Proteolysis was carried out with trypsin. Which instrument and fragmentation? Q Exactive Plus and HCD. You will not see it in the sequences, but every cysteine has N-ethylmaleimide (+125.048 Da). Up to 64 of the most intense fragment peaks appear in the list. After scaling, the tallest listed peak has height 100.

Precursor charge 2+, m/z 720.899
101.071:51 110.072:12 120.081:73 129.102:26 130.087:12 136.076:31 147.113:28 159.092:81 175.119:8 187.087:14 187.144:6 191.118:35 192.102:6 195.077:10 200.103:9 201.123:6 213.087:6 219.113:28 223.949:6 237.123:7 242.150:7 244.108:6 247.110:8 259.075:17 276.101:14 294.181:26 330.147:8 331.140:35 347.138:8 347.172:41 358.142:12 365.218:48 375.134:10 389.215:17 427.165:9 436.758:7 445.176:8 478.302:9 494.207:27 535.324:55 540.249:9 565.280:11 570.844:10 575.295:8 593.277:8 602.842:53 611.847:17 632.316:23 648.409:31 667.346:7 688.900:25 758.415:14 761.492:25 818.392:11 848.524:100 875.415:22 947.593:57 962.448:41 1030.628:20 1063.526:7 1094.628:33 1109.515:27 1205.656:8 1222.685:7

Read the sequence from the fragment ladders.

The precursor at m/z 720.899 with charge 2+ has a neutral mass of 1439.783 Da.

y series read C-terminus first; origin at water plus a proton (19.018):
y1 147.113: +128.095 = K
y2 294.181: +147.068 = F
y3 365.218: +71.037 = A
y4 478.302: +113.084 = L/I
y5 535.324: +57.022 = G
y6 648.409: +113.085 = L/I
y7 761.492: +113.083 = L/I
y8 848.524: +87.032 = S
y9 947.593: +99.069 = V
y10 1094.628: +147.035 = M(+15.99)
y11 1222.685: +128.057 = Q
Delta (MH+ - last y): 218.11 = possibly A + F (order not shown)

Reading from the N-terminal end, the b series starts at a proton (1.007):
b2 219.113: +218.106 = possibly A + F (order not shown)
b3 347.172: +128.059 = Q
b4 494.207: +147.035 = M(+15.99)
b5 593.277: +99.070 = V

These singly charged ions give only part of the sequence: <218.106>QM[+15.9949]VSLLGLAFK. Leu and Ile weigh the same, so both are written L.

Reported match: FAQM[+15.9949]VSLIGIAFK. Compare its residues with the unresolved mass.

FA accounts for the 218.106 gap (calc. 218.106).
Total: 1439.785 Da calculated, 1439.783 Da from the precursor.

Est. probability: 0.99
Assignments:
| m/z | ion |
|---|---|
| 848.524 | y8 |
| 120.081 | imm. F |
| 947.593 | y9 |
| 535.324 | y5 |
| 602.842 | y11-H2O++ |
| 101.071 | imm. Q |
| 365.218 | y3 |
| 347.172 | b3 |
| 191.118 | a2 |
| 1094.628 | y10 |
| 648.409 | y6 |
| 219.113 | b2 |
| 147.113 | y1 |
| 494.207 | b4 |
| 294.181 | y2 |
| 129.102 | y1-H2O |
| 761.492 | y7 |
| 688.900 | prec-CH4SO++ |
| 1030.628 | y10-CH4SO |
| 611.847 | y11++ |
| 276.101 | int. QM[+15.9949] |
| 130.087 | y1-NH3 |
| 565.280 | a5 |
| 478.302 | y4 |
| 200.103 | int. AQ |
| 1205.656 | y11-NH3 |
| 247.110 | int. M[+15.9949]V |
| 347.138 | int. AQM[+15.9949] |
| 330.147 | b3-NH3 |
| 593.277 | b5 |
| 1222.685 | y11 |
| 242.150 | int. GIA |
| 201.123 | int. SL |
Further peaks fit a co-eluting peptide: SGWFSGWGWGGGAK (2+), giving b3 331.140, y5 389.215, y6 575.295, y7 632.316, y8 818.392, y9 875.415, y10 962.448, y11 1109.515